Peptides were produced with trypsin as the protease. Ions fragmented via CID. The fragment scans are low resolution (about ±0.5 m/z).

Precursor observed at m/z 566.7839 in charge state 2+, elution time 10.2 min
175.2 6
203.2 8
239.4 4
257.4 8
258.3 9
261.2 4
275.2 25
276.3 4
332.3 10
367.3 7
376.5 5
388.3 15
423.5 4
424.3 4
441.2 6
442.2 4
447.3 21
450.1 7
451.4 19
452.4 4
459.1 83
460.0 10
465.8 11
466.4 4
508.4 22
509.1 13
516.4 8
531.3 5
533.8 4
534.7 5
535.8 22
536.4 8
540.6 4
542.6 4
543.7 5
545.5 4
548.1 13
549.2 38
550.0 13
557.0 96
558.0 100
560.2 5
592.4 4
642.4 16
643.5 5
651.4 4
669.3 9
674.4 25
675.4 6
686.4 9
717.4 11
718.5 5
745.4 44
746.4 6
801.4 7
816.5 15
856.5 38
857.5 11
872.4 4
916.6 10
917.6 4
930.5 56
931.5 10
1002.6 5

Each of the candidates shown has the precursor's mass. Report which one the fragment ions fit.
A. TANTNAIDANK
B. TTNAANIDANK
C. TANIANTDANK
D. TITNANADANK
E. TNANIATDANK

It is B, TTNAANIDANK.

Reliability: 99%
Marked peaks:
- 175.2: a2
- 203.2: b2
- 261.2: y2
- 332.3: y3
- 388.3: b4
- 441.2: b5-H2O
- 447.3: y4
- 465.8: y9++
- 516.4: y10++
- 558.0: precursor-H2O++
- 669.3: b7-NH3
- 674.4: y6
- 675.4: y6 isotope
- 686.4: b7
- 745.4: y7
- 746.4: y7 isotope
- 801.4: b8
- 816.5: y8
- 872.4: b9
- 930.5: y9
- 931.5: y9 isotope